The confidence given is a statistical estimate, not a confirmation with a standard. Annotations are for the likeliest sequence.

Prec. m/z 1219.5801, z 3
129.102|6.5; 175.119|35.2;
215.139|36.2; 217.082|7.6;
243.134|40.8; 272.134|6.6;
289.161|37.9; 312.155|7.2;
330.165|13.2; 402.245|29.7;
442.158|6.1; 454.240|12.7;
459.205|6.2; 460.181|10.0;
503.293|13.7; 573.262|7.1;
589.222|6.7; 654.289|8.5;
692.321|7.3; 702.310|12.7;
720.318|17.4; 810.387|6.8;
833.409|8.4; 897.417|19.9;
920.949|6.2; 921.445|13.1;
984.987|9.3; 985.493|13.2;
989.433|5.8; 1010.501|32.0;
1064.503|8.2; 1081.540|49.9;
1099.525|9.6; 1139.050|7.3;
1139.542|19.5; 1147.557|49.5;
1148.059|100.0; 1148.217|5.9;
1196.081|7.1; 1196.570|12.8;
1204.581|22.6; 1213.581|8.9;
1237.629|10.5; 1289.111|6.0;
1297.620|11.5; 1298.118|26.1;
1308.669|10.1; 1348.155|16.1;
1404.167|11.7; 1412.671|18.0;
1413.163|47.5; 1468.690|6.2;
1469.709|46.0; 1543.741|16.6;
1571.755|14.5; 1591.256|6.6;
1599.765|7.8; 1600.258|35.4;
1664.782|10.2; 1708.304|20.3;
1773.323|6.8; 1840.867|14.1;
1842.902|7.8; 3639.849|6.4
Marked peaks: 175.12 -> y1, 289.16 -> y2, 402.25 -> y3, 503.29 -> y4, 654.29 -> y5, 810.39 -> y6, 897.42 -> y7, 1010.50 -> y8, 1081.54 -> y9, 1237.63 -> y11, 1308.67 -> y12, 1468.69 -> y13, 1840.87 -> y16, 920.95 -> y16^2, 984.99 -> y17^2, 1147.56 -> y20^2, 1204.58 -> y21^2, 1297.62 -> y22^2, 1348.16 -> y23^2, 1412.67 -> y24^2, 1599.77 -> y28^2, 243.13 -> b2, 330.17 -> b3, 459.21 -> b4, 720.32 -> b7, 833.41 -> b8, 272.13 -> y2-NH3, 1064.50 -> y9-NH3, 1139.05 -> y20-NH3^2, 1289.11 -> y22-NH3^2, 1591.26 -> y28-NH3^2, 312.16 -> b3-H2O, 702.31 -> b7-H2O, 215.14 -> a2, 692.32 -> a7, 1213.58 -> parent-H2O^3, 217.08 -> int(ES), 454.24 -> int(PNNK), 921.45 -> y16^2 M+1, 985.49 -> y17^2 M+1, 1148.06 -> y20^2 M+1, 1298.12 -> y22^2 M+1, 1413.16 -> y24^2 M+1
Likeliest peptide: IESEGGFIETWNPNNKPFQC(cam)AGVALSRC(triox)TLNR
Estimated confidence: 90%
PTMs: carbamidomethylation on C20 and trioxidation on C28
Matched intensity: 75%
Bonds covered: 23 of 31
Stretches of unproven order: I1-E2, G5-F7, P13-N15, P17-Q19, G22-V23

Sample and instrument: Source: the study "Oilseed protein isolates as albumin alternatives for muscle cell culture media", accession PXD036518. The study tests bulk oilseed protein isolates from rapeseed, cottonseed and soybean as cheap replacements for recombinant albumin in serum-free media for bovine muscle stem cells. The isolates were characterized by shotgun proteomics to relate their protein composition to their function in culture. Digestion was done with trypsin. Spectra were recorded on Orbitrap Exploris 480 using HCD fragmentation.